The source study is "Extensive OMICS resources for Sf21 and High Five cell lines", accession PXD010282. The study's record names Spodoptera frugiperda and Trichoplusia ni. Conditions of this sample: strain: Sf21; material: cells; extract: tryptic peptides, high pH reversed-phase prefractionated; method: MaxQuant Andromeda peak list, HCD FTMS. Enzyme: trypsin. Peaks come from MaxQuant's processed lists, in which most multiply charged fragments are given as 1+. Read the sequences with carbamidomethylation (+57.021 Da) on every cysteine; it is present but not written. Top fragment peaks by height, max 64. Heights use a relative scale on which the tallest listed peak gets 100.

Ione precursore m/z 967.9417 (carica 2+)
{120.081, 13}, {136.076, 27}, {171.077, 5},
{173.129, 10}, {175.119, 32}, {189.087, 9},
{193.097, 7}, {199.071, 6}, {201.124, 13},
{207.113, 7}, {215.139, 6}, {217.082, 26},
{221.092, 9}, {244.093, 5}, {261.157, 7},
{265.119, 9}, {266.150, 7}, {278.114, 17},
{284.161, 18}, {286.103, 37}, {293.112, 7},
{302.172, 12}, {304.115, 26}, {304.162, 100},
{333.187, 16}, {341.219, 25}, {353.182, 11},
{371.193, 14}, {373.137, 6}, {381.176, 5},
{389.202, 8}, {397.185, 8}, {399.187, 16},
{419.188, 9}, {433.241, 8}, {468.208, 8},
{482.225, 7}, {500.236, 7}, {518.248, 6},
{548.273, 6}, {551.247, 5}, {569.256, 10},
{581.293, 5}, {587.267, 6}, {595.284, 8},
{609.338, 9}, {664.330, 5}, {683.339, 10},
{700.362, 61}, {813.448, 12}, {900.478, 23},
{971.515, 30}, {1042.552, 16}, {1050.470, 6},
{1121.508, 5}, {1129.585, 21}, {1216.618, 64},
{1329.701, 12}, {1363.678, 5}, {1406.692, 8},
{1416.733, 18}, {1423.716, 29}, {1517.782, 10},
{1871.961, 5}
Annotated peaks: 261.157 (y2) | 433.241 (y4) | 548.273 (y5) | 1050.470 (y11) | 1121.508 (y12) | 221.092 (b2) | 278.114 (b3) | 193.097 (a2) | 120.081 (immonium F) | 136.076 (immonium Y)
Peptide call: GYGFIEFAN[+0.9840]SSAAADATNK (confidence 70%); alternatively something else (confidence 30%)